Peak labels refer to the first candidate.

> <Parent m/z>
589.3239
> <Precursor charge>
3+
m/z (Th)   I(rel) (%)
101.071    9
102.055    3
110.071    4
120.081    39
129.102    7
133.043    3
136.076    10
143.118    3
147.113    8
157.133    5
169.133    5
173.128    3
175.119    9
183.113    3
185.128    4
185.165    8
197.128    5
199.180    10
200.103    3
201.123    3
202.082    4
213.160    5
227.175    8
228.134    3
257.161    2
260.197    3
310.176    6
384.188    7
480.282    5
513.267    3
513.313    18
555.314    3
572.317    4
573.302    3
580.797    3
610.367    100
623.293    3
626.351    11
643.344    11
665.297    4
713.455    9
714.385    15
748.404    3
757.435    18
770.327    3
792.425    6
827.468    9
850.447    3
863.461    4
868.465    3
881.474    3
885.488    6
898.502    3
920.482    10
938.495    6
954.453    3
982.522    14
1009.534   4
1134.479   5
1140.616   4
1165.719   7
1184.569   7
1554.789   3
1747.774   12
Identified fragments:
y1	175.12
y4	513.31
y4^2	257.16
y5	610.37
y6	757.44
y7	885.49
y10	1140.62
b2	227.18
b5	555.31
b6	626.35
b9	881.47
b10	1009.53
y7-NH3	868.47
b8-H2O	792.43
b9-H2O	863.46
a2	199.18
internal-QA	200.10
internal-PSAQ	384.19
immonium Q	101.07
immonium E	102.06
immonium F	120.08
Suggested sequence: LLEQAAPSAQFPPLQR [0.99]
Chemical formula: C80H128N22O23 | Share of listed intensity explained: 53% | Neutral mass: 1764.950 Da | Order not shown by the fragments: E3-A5, P7-A9, P13-Q15

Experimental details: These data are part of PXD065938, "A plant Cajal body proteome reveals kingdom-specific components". Sample organism: Nicotiana benthamiana. Conditions of this sample: material: leaf nuclear fractions and isolated Cajal bodies; extract: fluorescence-activated sorted nuclei and particles, crosslink reversed; method: label-free, Orbitrap Exploris 480, top20 HCD; pooled peak list. The sample was digested using trypsin. The peak lists were processed by MaxQuant, which moves fragments of known charge to their 1+ m/z.